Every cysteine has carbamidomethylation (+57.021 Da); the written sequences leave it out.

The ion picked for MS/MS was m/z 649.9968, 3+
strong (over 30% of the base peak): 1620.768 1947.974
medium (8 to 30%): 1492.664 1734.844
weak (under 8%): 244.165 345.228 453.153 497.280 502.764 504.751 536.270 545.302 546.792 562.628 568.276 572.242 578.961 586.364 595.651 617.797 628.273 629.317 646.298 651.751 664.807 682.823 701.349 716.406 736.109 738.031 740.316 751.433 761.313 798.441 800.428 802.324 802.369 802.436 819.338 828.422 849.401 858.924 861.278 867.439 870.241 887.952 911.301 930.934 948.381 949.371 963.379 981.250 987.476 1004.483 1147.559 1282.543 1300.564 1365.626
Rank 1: TIIKEETESDEKEAIGR
Est. probability: 99%
Theoretical neutral mass: 1946.9797 Da; Precursor error: -5.7 ppm; Cleavages seen: 9 of 16; Protein match: Cilia- and flagella-associated protein 65 (Cfap65, Q3V0B4); Organism: Mus musculus; Neutral mass: 1946.969 Da
Annotation: 345.228 -> y3; 545.302 -> y5; 617.797 -> y11++; 802.369 -> y14-NH3++; 802.436 -> y7; 858.924 -> b15++; 867.439 -> y15++; 987.476 -> y9-NH3; 1004.483 -> y9; 1492.664 -> y13; 1620.768 -> y14; 1947.974 -> precursor

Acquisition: The biological material was derived from Mus musculus. Sample details: material: sperm from caudal epididymis; time: 8 weeks old; multiplexed genotypes: Tmem232 knockout and wild type. enzyme=trypsin. The peptides were measured on timsTOF Pro. Note that fragments of known charge are reported as if singly charged.